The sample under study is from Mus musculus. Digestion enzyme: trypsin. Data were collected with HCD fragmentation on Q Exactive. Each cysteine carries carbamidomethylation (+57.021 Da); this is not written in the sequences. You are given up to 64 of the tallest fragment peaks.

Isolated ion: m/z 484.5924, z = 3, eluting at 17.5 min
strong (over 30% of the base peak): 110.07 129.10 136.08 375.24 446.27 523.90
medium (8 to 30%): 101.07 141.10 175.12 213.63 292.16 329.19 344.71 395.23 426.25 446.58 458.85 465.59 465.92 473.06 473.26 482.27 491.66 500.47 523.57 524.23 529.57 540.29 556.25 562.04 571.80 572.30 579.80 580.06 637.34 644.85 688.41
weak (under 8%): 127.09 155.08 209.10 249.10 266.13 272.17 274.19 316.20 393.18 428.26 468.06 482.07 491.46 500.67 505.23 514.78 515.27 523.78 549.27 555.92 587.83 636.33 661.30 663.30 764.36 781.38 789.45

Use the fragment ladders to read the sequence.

The neutral mass is 1450.755 Da for the 3+ precursor at m/z 484.5924.

Stepping through the y ions from the C-terminus, beginning from water plus a proton (19.018):
y1 175.12: +156.10 = R
y2 274.19: +99.07 = V
y3 375.24: +101.05 = T
y4 446.27: +71.03 = A
y? 688.41: +242.14 = a gap (could be E + L/I, or K + N, in either order)
y? 789.45: +101.04 = T
From the last y ion up to MH+: 662.31 = unidentified residues

The b series is read from the N-terminus and starts from a proton (1.007):
b2 292.16: +291.15 = a gap (could be K + Y, in either order)
b4 549.27: +257.11 = a gap (could be A + W, or E + Q, in either order)
b5 663.30: +114.03 = N
b6 764.36: +101.06 = T

Sequence with mass gaps: [gap 291.15][gap 257.11]NT[gap 242.14]ATVR.

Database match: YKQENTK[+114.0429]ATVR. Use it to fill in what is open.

YK weighs 291.158, for the gap of 291.15.
QE weighs 257.101, for the gap of 257.11.
K[+114.0429] weighs 242.138, for the gap of 242.14.
The whole peptide comes to 1450.753 Da, against 1450.755 measured.

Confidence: high
Explained peaks: 101.07 Imm-Q; 136.08 Imm-Y; 175.12 y1+; 274.19 y2+; 292.16 b2+; 344.71 y5++; 375.24 y3+; 395.23 y6++; 428.26 y4-H2O+; 446.27 y4+; 549.27 b4+; 571.80 y9-H2O++; 572.30 y9-H2O++ isotope; 636.33 y10-NH3++; 644.85 y10++; 663.30 b5+; 688.41 y5+; 764.36 b6+; 789.45 y6+